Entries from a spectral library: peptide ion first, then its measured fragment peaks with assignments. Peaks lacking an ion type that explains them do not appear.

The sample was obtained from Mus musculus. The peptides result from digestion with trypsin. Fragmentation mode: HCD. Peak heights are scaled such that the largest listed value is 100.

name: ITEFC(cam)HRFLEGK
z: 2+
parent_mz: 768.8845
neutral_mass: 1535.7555
mzs: [102.06,110.07,120.08,129.10,130.09,133.04,147.11,186.12,187.11,187.14,197.13,203.10,204.13,213.09,215.14,231.10,315.17,326.17,333.18,344.18,378.17,446.26,472.72,523.76,546.26,593.33,597.30,601.27,602.80,652.81,661.82,667.32,703.34,712.34,732.40,749.43,759.88,868.48,869.46,886.49,944.44,1046.52,1091.51,1193.59,1322.63,1333.63,1423.68]
intensities: [20,26,43,68,32,18,33,25,11,70,88,32,100,15,47,43,49,62,26,12,11,13,16,12,12,13,30,11,11,10,16,9,14,41,9,37,11,10,11,62,17,47,14,41,23,9,12]
ion: ["imm(E)","imm(H)","imm(F)","y1-18","y1-17","imm(C(cam))","y1","y2-18","y2-17","a2","b2-18","internal TE-28","y2","internal TE-18","b2","internal TE","y3-18","b3-18","y3","b3","internal TEF","y4","b7^2","y8^2","b8^2","y5","y9^2","internal FC(cam)HR","b9^2","y10-18^2","y10^2","b10^2","y11-18^2","y11^2","y6-17","y6","precursor-18^2","y7-18","y7-17","y7","b7","y8","b8","y9","y10","b10","y11"]
Estimated confidence: 99%

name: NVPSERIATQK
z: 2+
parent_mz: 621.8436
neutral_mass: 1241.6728
mzs: [101.07,129.10,130.09,147.11,157.10,167.08,185.09,186.12,214.12,230.11,257.16,258.15,275.17,376.22,447.26,470.24,506.28,506.78,515.29,654.36,716.44,915.49,932.52,1011.56,1012.54,1029.57,1096.57]
intensities: [6,25,12,17,3,1,1,100,8,1,3,8,3,1,3,4,9,5,49,4,5,2,9,7,9,93,3]
ion: ["imm(Q)","y1-18","y1-17","y1","internal PS-28","internal PS-18","internal PS","a2","b2","internal TQ","y2-18","y2-17","y2","y3","y4","internal PSER","y9-18^2","y9-17^2","y9^2","internal PSERIA","y6","y8-17","y8","y9-18","y9-17","y9","b10"]
Estimated confidence: 99%